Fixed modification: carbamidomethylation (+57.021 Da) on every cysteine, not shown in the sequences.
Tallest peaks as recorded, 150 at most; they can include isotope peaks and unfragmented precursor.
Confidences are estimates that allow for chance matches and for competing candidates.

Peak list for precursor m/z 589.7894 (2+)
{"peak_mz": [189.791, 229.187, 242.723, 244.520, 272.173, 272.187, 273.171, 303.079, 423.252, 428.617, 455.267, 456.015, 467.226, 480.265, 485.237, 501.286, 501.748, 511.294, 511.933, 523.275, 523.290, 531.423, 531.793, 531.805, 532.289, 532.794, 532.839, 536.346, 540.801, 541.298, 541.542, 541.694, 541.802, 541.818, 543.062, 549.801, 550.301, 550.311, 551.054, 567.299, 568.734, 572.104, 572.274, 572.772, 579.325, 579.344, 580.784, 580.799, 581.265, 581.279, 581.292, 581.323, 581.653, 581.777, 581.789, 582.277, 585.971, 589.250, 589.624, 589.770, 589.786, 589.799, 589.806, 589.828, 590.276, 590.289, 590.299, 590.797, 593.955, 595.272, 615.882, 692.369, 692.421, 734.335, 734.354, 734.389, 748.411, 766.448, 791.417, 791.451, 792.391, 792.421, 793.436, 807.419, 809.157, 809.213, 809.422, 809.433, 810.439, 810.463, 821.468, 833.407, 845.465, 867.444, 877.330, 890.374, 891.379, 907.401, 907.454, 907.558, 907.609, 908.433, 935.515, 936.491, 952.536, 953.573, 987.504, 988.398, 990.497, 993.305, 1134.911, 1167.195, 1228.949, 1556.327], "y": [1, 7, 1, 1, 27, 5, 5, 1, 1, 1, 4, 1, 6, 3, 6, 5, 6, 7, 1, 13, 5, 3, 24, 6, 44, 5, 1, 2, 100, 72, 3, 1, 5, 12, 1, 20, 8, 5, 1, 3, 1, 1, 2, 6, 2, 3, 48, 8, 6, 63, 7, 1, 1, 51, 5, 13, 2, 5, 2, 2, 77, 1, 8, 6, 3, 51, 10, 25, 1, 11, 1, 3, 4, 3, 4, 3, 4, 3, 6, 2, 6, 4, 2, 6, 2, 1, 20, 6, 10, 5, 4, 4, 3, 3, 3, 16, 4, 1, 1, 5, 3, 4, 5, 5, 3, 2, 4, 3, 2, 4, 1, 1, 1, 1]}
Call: QNEIVRS[+79.9663]PR
Chance of being right: 0.98
Bond coverage: 4 of 8 | Protein match: Oxysterol-binding protein-related protein 6 (OSBPL6, Q9BZF3) | Species: Homo sapiens | Order taken from the database: Q1-E3, R6-S7, P8-R9
Assigned peaks:
* 272.17 = y2
* 467.23 = b4-H2O
* 485.24 = b4
* 540.80 = precursor-H3PO4^2
* 580.78 = precursor-H2O^2
* 581.28 = precursor-NH3^2
* 589.79 = precursor^2
* 595.27 = y4
* 807.42 = y6
* 809.42 = b7-H3PO4
* 890.37 = b7-NH3
* 891.38 = b7-NH3 iso1
* 907.40 = b7
* 952.54 = y8-H3PO4

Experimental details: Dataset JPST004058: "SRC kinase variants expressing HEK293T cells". Source organism: Homo sapiens. The sample: strain: HEK293T; material: cell lysate; extract: TiO2 phosphopeptide enrichment. The protease used was trypsin.